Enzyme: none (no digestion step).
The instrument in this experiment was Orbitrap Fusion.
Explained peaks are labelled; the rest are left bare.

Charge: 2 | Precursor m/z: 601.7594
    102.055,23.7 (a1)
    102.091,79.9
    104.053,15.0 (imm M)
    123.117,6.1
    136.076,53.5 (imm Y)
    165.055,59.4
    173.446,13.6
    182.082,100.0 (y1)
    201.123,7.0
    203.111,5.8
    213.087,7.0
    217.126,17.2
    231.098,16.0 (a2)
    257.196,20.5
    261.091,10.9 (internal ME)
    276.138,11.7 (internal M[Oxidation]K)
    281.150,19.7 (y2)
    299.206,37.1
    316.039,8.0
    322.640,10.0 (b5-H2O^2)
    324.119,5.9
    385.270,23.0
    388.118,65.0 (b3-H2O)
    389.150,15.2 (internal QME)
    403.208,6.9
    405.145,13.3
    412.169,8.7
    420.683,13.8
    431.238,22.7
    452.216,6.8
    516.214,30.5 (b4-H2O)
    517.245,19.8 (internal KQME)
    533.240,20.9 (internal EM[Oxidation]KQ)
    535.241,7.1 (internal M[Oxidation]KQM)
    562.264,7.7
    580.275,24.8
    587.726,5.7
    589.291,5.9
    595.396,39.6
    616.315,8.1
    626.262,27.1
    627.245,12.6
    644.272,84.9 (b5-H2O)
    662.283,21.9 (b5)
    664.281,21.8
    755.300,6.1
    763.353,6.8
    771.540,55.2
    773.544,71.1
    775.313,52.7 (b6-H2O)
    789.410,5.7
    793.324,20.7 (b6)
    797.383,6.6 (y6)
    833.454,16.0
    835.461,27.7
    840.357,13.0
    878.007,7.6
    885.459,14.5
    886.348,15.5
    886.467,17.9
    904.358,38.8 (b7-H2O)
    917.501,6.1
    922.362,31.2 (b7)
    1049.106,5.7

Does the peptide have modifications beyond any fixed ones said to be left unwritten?
Yes. Modification entry: oxidation on M3.

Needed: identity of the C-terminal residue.
Y (tyrosine).

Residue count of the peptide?
9 residues in total.

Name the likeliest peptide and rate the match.
EEM[Oxidation]KQMEVY (confident)

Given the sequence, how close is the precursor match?
Error in ppm: +3.9 (calculated m/z 601.7570).

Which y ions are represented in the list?
y1, y2 and y6.